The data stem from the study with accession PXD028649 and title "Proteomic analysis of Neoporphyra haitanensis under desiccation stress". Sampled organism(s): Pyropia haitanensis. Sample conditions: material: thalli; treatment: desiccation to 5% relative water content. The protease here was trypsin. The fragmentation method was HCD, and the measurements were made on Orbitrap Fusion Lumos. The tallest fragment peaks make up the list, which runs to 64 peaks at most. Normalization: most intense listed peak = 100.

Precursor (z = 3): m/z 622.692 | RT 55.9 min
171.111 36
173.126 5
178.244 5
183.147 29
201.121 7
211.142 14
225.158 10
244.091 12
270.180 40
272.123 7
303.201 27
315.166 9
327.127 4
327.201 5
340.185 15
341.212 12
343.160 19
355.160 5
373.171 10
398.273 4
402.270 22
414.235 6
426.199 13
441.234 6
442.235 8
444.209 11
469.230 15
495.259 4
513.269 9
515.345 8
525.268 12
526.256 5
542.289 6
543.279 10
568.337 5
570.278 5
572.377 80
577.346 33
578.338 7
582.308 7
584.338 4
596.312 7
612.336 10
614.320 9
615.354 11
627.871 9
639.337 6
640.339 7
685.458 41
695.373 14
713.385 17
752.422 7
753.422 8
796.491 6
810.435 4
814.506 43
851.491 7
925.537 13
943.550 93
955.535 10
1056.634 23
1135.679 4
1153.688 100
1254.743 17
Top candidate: GIVAGDVTPIEEIGLVGVK
Estimated confidence: 99%
Not ruled out: nothing close
Modified residues: none | Formula: C84H144N20O27 | Bonds covered: 14 of 18 | Precursor neutral mass: 1865.054 Da | Stretches of unproven order: G1-I2, G5-D6, G17-K19
Ion assignments:
171.111 36 b2
173.126 5 ?
178.244 5 ?
183.147 29 ?
201.121 7 internal VT
211.142 14 ?
225.158 10 ?
244.091 12 internal AGD
270.180 40 b3
272.123 7 internal GDV
303.201 27 y3
315.166 9 ?
327.127 4 ?
327.201 5 internal GLVG
340.185 15 internal PIE
341.212 12 b4
343.160 19 internal VAGD
355.160 5 ?
373.171 10 internal GDVT
398.273 4 ?
402.270 22 y4
414.235 6 ?
426.199 13 ?
441.234 6 internal TPIE
442.235 8 ?
444.209 11 ?
469.230 15 internal PIEE
495.259 4 b6-18
513.269 9 b6
515.345 8 y5
525.268 12 ?
526.256 5 ?
542.289 6 ?
543.279 10 ?
568.337 5 y11-18(2+)
570.278 5 ?
572.377 80 y6
577.346 33 y11(2+)
578.338 7 ?
582.308 7 ?
584.338 4 a7
596.312 7 ?
612.336 10 b7
614.320 9 ?
615.354 11 ?
627.871 9 y12(2+)
639.337 6 internal PIEEIG
640.339 7 ?
685.458 41 y7
695.373 14 b8-18
713.385 17 b8
752.422 7 ?
753.422 8 ?
796.491 6 y8-18
810.435 4 b9
814.506 43 y8
851.491 7 ?
925.537 13 y9-18
943.550 93 y9
955.535 10 ?
1056.634 23 y10
1135.679 4 y11-18
1153.688 100 y11
1254.743 17 y12